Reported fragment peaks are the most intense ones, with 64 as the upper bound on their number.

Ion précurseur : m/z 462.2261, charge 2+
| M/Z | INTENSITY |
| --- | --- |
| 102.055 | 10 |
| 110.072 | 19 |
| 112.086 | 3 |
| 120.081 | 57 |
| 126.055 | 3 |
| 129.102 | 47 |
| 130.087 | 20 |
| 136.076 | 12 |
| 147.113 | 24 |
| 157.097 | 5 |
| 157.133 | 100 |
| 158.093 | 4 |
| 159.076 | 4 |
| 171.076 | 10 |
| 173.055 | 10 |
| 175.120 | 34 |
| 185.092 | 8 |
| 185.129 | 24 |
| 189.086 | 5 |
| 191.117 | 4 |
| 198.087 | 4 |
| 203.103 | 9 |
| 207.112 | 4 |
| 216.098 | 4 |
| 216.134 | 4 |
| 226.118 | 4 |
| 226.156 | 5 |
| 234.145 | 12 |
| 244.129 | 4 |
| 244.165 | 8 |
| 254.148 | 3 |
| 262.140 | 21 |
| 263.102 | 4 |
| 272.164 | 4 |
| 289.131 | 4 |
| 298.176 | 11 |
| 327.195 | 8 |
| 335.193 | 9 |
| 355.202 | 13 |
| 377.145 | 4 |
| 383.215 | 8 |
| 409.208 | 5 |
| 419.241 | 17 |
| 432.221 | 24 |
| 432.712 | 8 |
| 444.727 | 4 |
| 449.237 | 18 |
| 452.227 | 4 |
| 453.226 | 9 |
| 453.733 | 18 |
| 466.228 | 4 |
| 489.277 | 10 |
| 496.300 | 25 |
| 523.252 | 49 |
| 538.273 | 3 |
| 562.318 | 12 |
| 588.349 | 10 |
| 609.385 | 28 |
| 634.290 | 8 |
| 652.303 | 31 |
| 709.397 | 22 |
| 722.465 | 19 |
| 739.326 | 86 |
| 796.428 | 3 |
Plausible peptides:
- ALSEGGFDK (99%)
Calculated monoisotopic mass: 922.4396 Da
Intensity explained: 50%
Bonds covered: 7 of 8
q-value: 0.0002
Neutral mass: 922.438 Da
Peak assignments:
| m/z | ion |
|---|---|
| 102.055 | imm E |
| 120.081 | imm F |
| 129.102 | y1-H2O |
| 130.087 | y1-NH3 |
| 147.113 | y1 |
| 157.133 | a2 |
| 185.129 | b2 |
| 244.129 | y2-H2O |
| 244.165 | a3 |
| 254.148 | b3-H2O |
| 262.140 | y2 |
| 263.102 | internal FD |
| 272.164 | b3 |
| 377.145 | internal GGFD |
| 409.208 | y3 |
| 453.226 | parent-H2O^2+ |
| 466.228 | y4 |
| 523.252 | y5 |
| 739.326 | y7 |

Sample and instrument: Proteins were proteolysed with trypsin. The peptides were measured on Q Exactive.